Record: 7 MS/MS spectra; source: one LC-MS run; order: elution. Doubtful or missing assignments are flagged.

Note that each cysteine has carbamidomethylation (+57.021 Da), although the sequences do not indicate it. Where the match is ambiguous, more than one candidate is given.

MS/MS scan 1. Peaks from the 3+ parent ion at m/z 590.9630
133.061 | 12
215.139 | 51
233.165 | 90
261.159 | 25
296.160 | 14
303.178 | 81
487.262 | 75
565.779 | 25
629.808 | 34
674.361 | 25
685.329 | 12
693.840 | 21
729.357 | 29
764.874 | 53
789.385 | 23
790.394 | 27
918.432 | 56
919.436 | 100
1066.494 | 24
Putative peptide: ELAAQQAEGDALRDQR (0.90)
Mods: none
Calculated mass: 1769.8656 Da
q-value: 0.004
Fragment matches:
* 303.178 = y2+
* 764.874 = y14++
* 215.139 = a2+
* 629.808 = y11++
* 729.357 = y13++
* 565.779 = y10++
* 693.840 = y12++
* 296.160 = b3-H2O+
* 685.329 = y12-NH3++

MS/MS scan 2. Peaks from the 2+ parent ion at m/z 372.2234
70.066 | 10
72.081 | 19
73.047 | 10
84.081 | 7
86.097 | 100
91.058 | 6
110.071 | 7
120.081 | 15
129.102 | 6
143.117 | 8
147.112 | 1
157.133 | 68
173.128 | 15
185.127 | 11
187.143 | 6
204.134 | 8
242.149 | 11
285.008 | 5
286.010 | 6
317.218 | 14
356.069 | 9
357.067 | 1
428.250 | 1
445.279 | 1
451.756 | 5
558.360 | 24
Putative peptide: QIGGALGK (0.70) or LGAGLQGK (0.05) or another sequence or form (0.25)
Fragment matches for the leading candidate:
* 86.097 = imm. L/I
* 317.218 = y3+
* 242.149 = b2+
* 204.134 = y2+
* 84.081 = imm. K-NH3
* 129.102 = y1-H2O+
* 147.112 = y1+
* 428.250 = y5-NH3+
* 445.279 = y5+

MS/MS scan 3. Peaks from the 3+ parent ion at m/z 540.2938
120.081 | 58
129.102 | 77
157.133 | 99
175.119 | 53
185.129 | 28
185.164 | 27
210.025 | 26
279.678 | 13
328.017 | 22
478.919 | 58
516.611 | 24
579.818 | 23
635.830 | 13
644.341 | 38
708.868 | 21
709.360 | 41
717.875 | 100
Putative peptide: ALFESIERDQVRR (0.90)
Mods: none
Calculated mass: 1617.8587 Da
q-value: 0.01
Fragment matches:
* 717.875 = y11++
* 157.133 = a2+
* 120.081 = imm. F
* 478.919 = y11+++
* 175.119 = y1+
* 709.360 = y11-NH3++
* 644.341 = y10++
* 185.129 = b2+
* 516.611 = y12+++
* 579.818 = y9++
* 708.868 = y11-H2O++
* 635.830 = b11-H2O++
* 279.678 = y4++

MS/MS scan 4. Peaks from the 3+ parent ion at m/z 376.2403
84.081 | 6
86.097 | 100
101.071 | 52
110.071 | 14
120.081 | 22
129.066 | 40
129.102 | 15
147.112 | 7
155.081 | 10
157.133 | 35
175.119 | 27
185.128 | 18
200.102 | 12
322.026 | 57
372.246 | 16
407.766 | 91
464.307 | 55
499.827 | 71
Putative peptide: GAALALSVIRR (0.90)
Mods: none
Calculated mass: 1125.6982 Da
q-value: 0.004
Fragment matches:
* 86.097 = imm. L/I
* 407.766 = y7++
* 499.827 = y9++
* 464.307 = y8++
* 101.071 = a2+
* 129.066 = b2+
* 157.133 = AL-CO internal
* 175.119 = y1+
* 185.128 = AL internal
* 372.246 = y6++
* 200.102 = b3+

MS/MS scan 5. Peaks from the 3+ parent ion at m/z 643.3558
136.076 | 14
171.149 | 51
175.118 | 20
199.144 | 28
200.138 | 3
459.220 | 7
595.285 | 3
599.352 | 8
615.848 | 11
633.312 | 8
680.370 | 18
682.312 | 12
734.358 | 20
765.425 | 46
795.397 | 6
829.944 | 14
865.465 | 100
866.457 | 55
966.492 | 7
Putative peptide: VVAEGIETPEQLAFLRR (0.90)
Mods: none
Calculated mass: 1927.0527 Da
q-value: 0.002
Fragment matches:
* 865.465 = y15++
* 171.149 = a2+
* 765.425 = y13++
* 199.144 = b2+
* 175.118 = y1+
* 680.370 = y11++
* 829.944 = y14++
* 615.848 = y10++

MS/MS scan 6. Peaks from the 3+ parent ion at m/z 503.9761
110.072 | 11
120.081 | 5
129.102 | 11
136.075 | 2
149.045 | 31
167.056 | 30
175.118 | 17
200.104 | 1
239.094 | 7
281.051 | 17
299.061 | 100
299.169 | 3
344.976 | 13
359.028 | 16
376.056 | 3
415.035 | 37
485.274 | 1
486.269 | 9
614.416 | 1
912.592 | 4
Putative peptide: no peptide assigned

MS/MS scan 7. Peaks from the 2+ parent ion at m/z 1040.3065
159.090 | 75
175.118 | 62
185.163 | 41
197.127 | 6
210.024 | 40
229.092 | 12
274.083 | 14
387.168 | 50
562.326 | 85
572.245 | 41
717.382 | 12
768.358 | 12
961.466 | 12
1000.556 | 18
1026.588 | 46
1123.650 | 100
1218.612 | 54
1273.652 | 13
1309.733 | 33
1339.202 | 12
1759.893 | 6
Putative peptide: no reliable match

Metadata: Species: Pseudomonas putida KT2440. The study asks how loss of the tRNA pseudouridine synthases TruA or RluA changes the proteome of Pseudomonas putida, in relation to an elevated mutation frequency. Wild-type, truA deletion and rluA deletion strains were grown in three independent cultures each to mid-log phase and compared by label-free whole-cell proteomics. Cells grown in M9 glucose + casamino acids to mid-log (OD580 ~1.0); whole-cell proteome trypsin digested; label-free LC-MS/MS on Agilent 1200 nanoLC with LTQ Orbitrap XL; MaxQuant/Perseus quantification. Experimental condition: strain: PaW85 (KT2440 isogenic); material: whole cells; genotype: wild type; medium: M9 glucose + casamino acids; time: mid-log phase. enzyme=trypsin. The measurements were made on LTQ Orbitrap XL.